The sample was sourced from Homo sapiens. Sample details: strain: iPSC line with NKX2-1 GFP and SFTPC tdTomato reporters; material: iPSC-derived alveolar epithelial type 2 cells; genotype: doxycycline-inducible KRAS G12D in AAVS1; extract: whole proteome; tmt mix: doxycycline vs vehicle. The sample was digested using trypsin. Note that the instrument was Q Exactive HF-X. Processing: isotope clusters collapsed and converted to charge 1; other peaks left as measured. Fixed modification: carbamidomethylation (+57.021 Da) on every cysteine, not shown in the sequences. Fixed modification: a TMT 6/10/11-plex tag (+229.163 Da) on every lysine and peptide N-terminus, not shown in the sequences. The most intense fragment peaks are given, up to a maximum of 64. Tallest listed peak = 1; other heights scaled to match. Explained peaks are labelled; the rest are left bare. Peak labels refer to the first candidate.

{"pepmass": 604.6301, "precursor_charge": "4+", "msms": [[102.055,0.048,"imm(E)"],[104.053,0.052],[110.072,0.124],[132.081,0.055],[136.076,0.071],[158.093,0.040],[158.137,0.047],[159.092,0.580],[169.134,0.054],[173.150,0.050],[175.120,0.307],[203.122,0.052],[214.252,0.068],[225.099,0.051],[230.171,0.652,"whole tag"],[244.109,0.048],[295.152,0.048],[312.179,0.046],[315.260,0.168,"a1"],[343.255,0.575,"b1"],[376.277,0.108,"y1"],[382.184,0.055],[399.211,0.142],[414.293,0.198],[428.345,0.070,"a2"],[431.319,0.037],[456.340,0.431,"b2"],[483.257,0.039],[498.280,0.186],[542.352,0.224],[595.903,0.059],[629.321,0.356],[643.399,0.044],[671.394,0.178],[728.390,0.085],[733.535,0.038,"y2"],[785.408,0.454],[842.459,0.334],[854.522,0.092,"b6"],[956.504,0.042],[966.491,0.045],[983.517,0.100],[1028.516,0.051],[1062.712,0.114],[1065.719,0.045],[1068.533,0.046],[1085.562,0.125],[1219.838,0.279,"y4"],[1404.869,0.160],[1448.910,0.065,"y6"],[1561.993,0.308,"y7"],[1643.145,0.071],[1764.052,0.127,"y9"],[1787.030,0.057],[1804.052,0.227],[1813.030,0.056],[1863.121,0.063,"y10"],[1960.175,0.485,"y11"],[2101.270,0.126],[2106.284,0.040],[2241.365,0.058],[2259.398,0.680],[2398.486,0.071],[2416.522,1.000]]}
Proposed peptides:
- LIPVSDINDKEKK: high
Mods: only the fixed ones
Elemental formula: C98[13C]16H195N21[15N]4O30
Theoretical neutral mass: 2414.4920 Da
Precursor mass error: -0.3 ppm
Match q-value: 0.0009
Protein: Amidophosphoribosyltransferase (PPAT, Q06203)
Location: 211-223
Species: Homo sapiens
Observed mass: 2414.491 Da
Order taken from the database: S5-D6, N8-D9, K10-E11